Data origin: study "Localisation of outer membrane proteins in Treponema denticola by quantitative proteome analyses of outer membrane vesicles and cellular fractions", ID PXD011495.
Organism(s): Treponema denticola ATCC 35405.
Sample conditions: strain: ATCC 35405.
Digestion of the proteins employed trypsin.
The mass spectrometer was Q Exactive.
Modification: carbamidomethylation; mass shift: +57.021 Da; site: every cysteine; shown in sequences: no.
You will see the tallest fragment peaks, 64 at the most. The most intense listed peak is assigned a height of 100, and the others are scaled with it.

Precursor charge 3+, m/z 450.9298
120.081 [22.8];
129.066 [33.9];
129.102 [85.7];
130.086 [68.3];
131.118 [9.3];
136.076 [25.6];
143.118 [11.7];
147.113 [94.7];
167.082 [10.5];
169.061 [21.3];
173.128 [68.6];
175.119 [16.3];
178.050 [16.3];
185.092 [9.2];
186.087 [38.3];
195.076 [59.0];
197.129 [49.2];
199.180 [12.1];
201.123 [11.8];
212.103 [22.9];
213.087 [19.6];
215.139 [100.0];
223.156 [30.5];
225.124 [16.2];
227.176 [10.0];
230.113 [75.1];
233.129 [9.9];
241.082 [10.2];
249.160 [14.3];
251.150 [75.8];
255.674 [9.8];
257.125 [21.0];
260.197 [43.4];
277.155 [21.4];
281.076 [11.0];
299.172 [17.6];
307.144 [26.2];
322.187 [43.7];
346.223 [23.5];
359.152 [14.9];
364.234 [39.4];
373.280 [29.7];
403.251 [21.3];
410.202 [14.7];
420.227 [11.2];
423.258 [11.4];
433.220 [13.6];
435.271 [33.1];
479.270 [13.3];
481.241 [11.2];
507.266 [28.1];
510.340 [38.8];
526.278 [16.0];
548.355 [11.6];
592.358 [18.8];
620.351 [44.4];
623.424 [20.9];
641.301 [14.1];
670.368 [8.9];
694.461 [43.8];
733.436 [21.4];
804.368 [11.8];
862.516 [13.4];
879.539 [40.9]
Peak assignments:
- y1, 147.11
- y2, 260.20
- y3, 373.28
- y4, 510.34
- y4^2, 255.67
- y5, 623.42
- y6, 694.46
- y8, 879.54
- b2, 230.11
- y1-H2O, 129.10
- y1-NH3, 130.09
- y7-NH3^2, 403.25
- y8-NH3, 862.52
- b2-H2O, 212.10
- b2-NH3, 213.09
- b9-NH3^2, 481.24
- internal GQA, 257.13
- internal IGQ, 299.17
- internal ALH, 322.19
- internal LHL, 364.23
- internal ALHL, 435.27
Shortlist: {"TQEIGQALHLLK": "very strong, 99%"}
Modifications: none
Theoretical neutral mass: 1349.7667 Da
Bond coverage: 8 of 11
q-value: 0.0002
Precursor neutral mass: 1349.768 Da
Order not shown by the fragments: T1-Q2, E3-I4, G5-Q6